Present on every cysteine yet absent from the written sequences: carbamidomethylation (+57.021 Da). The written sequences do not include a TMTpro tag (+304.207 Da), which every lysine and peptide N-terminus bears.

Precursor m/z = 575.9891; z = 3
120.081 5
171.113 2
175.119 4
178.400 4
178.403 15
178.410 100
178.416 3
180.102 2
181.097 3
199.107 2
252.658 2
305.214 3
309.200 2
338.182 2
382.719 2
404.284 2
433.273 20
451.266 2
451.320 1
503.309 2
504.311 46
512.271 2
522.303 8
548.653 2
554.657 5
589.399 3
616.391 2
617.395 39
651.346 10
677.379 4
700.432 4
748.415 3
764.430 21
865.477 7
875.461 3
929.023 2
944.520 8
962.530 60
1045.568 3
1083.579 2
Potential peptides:
1) QALM(ox)PTLEALYR (prob. 99%)
Mods: oxidation on M4
Formula: C71[13C]7H129N17[15N]2O22S
Precursor error: -0.1 ppm
Share of listed intensity explained: 62%
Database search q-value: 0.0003
Stretches of unproven order: none
What each peak is: 175.119 [y1], 338.182 [y2], 451.266 [y3], 522.303 [y4], 651.346 [y5], 382.719 [y6^2], 865.477 [y7], 433.273 [b1], 504.311 [b2], 617.395 [b3], 764.430 [b4], 962.530 [b6], 1045.568 [y9-CH4SO], 700.432 [b4-CH4SO], 944.520 [b6-H2O], 589.399 [a3], 554.657 [parent-CH4SO^3], 171.113 [int(PT-CO)], 181.097 [int(PT-H2O)], 199.107 [int(PT)], 512.271 [int(PTLEA)], 305.214 [whole tag]

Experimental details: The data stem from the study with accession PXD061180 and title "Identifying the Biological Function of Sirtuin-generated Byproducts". Sample species: Homo sapiens. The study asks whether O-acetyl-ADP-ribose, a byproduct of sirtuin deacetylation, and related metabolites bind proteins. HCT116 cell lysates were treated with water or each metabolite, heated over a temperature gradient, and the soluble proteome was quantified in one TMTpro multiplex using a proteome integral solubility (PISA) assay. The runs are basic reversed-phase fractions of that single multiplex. Experimental condition: strain: HCT116; material: cell lysate; extract: soluble fraction after 48-58 °C heat gradient; multiplexed treatments: water control, O-acetyl-ADP-ribose, ADP-ribose, nicotinamide, NAD, AMP (1 mM each). Digest: trypsin. Tandem mass spectra were obtained on Orbitrap Fusion Lumos by means of HCD fragmentation.